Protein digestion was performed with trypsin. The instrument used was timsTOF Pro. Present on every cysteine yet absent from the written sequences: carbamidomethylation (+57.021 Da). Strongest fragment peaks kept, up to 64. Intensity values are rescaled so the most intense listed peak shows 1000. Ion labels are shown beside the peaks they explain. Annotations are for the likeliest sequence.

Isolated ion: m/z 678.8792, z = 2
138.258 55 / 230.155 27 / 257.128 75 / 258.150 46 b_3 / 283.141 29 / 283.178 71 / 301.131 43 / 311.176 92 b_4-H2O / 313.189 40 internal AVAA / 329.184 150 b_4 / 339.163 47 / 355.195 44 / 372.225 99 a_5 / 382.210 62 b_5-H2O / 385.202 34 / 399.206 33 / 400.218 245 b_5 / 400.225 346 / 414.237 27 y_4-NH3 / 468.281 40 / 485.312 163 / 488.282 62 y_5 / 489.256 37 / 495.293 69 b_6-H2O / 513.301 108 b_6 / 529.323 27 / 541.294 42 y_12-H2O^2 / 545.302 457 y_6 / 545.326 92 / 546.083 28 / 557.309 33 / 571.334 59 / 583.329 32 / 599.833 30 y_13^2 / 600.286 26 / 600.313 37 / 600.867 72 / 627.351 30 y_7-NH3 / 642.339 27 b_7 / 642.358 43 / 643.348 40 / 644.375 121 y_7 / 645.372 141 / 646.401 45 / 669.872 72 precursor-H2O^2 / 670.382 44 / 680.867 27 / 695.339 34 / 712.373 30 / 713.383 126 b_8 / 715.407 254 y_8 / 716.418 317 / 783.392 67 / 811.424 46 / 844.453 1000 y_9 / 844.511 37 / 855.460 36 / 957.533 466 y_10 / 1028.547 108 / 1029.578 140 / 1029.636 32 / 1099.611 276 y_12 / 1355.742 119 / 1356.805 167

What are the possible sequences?
SAVAAIEAVGGNAVK
Estimated probability: 0.99
Alternative assignments: n/a

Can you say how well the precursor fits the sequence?
m/z calculated: 678.8777. Resulting error: +2.2 ppm.

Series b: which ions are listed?
b3, b4, b5, b6, b7 and b8.

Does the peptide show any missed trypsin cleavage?
No missed sites.

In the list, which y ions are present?
y5, y6, y7, y8, y9, y10, y12 and y13.